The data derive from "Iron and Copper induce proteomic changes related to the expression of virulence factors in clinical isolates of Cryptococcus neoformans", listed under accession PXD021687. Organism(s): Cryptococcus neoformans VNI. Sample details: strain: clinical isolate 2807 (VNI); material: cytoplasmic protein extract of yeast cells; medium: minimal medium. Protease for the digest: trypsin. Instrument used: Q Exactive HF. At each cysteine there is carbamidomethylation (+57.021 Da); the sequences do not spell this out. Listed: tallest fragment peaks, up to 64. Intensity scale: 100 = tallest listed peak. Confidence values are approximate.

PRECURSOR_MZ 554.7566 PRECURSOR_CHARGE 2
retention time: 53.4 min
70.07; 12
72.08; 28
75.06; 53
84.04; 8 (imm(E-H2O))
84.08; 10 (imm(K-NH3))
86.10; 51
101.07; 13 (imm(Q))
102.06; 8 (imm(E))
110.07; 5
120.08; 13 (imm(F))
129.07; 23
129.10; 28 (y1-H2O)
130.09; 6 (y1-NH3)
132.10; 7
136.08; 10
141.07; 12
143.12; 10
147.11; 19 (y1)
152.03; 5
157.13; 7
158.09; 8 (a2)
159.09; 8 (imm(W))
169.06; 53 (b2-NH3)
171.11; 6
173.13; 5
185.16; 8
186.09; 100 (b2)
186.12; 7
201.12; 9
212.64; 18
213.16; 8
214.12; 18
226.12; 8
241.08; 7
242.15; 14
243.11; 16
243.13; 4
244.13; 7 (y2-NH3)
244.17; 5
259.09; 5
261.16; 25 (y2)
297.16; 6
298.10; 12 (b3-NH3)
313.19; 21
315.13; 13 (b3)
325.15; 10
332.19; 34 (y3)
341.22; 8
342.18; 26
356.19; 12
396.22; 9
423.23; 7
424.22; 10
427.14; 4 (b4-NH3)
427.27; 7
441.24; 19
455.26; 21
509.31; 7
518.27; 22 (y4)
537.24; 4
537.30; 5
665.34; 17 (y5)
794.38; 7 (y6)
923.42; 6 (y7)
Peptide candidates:
#1 GQEEFWANK [99%]
Calculated mass: 1107.4985 Da
Precursor error: +0.1 ppm
Matched intensity: 44%
Backbone bonds with an ion: 7 of 8
Source protein: Nitroreductase (CNAG_02692, J9VN36)
Location: 81-89
Taxon: Cryptococcus neoformans
Measured neutral mass: 1107.499 Da
Order taken from the database: G1-Q2